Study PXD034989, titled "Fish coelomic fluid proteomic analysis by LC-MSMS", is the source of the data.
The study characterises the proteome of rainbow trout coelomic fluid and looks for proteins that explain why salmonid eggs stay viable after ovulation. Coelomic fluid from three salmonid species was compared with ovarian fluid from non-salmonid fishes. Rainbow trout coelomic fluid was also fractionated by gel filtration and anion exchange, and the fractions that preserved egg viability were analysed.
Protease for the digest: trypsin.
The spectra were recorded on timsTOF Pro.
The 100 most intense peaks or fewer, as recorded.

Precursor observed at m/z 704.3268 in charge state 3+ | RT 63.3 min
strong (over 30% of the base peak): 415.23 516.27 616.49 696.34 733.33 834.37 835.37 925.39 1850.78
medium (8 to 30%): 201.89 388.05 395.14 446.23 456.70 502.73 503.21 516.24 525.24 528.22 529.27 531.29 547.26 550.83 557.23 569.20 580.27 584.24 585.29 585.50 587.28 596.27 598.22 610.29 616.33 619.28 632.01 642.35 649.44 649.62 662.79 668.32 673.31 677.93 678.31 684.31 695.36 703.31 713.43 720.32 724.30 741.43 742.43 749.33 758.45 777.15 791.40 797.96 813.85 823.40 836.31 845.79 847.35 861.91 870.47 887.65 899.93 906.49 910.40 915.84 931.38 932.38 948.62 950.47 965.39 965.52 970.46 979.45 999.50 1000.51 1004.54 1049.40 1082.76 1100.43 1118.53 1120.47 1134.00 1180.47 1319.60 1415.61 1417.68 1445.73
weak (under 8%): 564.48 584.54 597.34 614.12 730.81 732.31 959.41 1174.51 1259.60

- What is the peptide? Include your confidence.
  KVWDIVEEYDTGC[+57.0215]TPGGGK (firm, 99%)

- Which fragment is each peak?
  415.23 y5, 516.27 y6, 529.27 b4, 642.35 b5, 713.43 a6, 733.33 y8, 741.43 b6, 834.37 y9, 835.37 y9 iso1, 870.47 b7, 931.38 y10-H2O, 932.38 y10-NH3, 999.50 b8, 1000.51 b8 iso1, 1259.60 b10-H2O, 1417.68 b12-H2O